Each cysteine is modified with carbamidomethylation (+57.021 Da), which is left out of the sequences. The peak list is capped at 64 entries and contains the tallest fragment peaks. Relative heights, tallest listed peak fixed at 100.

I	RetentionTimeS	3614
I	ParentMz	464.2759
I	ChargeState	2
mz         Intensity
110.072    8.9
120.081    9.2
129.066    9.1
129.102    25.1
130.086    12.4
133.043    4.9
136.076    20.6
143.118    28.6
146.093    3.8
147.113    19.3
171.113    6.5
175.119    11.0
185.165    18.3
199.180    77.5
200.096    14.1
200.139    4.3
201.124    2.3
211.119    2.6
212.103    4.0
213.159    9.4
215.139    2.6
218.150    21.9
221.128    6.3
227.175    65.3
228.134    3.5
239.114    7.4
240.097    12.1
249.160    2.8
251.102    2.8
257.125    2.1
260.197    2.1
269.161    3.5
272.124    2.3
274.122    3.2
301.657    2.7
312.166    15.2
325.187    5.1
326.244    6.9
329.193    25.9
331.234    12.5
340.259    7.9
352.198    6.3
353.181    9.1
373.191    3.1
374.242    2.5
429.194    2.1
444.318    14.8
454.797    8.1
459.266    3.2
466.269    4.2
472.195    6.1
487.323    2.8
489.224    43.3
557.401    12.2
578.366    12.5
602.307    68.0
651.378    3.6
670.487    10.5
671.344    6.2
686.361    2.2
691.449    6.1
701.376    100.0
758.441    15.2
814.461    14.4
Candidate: LLVLCPGR
Posterior probability: 99%
Monoisotopic mass: 926.5372 Da
Error: +0.1 ppm
Backbone bonds with an ion: 6 of 7
Observed mass: 926.537 Da
Order not fixed by the main ion series: P6-G7
Interpreted peaks: y(1)+ (175.12), y(3)+ (329.19), y(4)+ (489.22), y(5)+ (602.31), y(5)++ (301.66), y(6)+ (701.38), y(7)+ (814.46), b(2)+ (227.18), b(3)+ (326.24), y(3)-NH3+ (312.17), y(4)-NH3+ (472.20), a(2)+ (199.18), internal LV-CO (185.17), internal LV (213.16), internal LC (274.12), internal VLC (373.19), Imm-C(cam) (133.04)

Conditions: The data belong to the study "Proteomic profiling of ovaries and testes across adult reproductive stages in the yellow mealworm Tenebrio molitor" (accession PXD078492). Species sampled: Tenebrio molitor. Conditions of this sample: material: ovary; time: 1 days post-eclosion. The peptides result from digestion with trypsin. The instrument was Q Exactive HF, and the fragmentation method was HCD.